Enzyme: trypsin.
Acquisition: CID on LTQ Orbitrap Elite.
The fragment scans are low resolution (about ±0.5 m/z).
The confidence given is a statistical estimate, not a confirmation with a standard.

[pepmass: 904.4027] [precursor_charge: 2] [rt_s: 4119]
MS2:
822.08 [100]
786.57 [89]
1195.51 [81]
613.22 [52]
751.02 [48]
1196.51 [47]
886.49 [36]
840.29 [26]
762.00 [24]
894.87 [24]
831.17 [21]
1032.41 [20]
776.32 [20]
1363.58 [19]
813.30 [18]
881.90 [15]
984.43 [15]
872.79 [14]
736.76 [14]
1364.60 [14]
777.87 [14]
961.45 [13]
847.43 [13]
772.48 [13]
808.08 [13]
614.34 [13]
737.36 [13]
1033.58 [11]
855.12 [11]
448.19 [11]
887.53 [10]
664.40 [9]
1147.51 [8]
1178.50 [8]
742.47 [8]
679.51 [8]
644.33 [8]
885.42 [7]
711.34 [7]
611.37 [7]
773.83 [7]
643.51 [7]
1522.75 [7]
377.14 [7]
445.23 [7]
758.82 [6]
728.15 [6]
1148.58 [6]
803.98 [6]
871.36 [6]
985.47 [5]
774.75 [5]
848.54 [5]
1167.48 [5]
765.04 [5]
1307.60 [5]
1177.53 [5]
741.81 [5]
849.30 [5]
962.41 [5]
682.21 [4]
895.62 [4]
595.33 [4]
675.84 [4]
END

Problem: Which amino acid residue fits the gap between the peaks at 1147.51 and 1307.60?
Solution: Difference 160.09, in line with cysteine (C) with carbamidomethylation (residue mass 160.03).

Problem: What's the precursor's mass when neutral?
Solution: With 1.00728 as the proton mass, (m/z − 1.00728) × 2 = 1806.791 Da.

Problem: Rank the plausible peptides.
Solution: VWTNC(cam)YHAYPAHAAF (prob. 0.99)

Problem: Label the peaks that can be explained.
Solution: 445.23 (y4), 613.22 (y6), 776.32 (y7), 847.43 (y8), 984.43 (y9), 1147.51 (y10), 1307.60 (y11), 711.34 (y12^2), 1522.75 (y13), 762.00 (y13^2), 855.12 (y14^2), 961.45 (b7), 1032.41 (b8), 1195.51 (b9), 1363.58 (b11), 751.02 (b12^2), 786.57 (b13^2), 822.08 (b14^2), 595.33 (y6-H2O), 644.33 (b5-NH3), 1177.53 (b9-H2O), 1178.50 (b9-NH3), 1167.48 (a9), 895.62 (precursor-H2O^2), 614.34 (y6+i), 848.54 (y8+i), 962.41 (b7+i), 985.47 (y9+i), 1033.58 (b8+i), 1148.58 (y10+i), 1196.51 (b9+i), 1364.60 (b11+i)

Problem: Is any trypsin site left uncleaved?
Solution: The peptide contains none.